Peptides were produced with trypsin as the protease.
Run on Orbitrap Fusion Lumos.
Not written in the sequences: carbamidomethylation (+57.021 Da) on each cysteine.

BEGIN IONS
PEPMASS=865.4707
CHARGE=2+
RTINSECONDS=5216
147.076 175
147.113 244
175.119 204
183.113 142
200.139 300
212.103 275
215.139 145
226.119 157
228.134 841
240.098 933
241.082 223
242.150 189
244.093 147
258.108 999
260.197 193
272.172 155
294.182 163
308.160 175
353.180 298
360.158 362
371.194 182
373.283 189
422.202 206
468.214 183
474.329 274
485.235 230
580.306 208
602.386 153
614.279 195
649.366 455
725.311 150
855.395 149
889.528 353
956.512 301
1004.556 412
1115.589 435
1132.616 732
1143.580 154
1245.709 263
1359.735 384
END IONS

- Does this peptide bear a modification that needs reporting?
  No, there is none to report.

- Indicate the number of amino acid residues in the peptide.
  It has 15 residues.

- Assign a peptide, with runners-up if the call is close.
  EQINIQDSSLQTLIK (0.99)

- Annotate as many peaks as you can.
  * 147.113 = y1
* 200.139 = int. IN-CO
* 215.139 = int. TL
* 228.134 = int. IN
* 240.098 = b2-H2O
* 241.082 = b2-NH3
* 242.150 = int. QI
* 244.093 = int. QD
* 258.108 = b2
* 260.197 = y2
* 353.180 = b3-H2O
* 371.194 = b3
* 373.283 = y3
* 468.214 = b4-NH3
* 474.329 = y4
* 485.235 = b4
* 580.306 = b5-H2O
* 602.386 = y5
* 889.528 = y8
* 1004.556 = y9
* 1115.589 = y10-NH3
* 1132.616 = y10
* 1245.709 = y11
* 1359.735 = y12

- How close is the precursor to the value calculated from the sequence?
  Theoretical m/z 865.4702; mass error +0.6 ppm.

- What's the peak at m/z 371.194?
  m/z: 371.194 | Ion: b3 | Description: the first 3 residues (EQI), charge 1+

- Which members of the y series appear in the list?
  y1, y2, y3, y4, y5, y8, y9, y10, y11 and y12.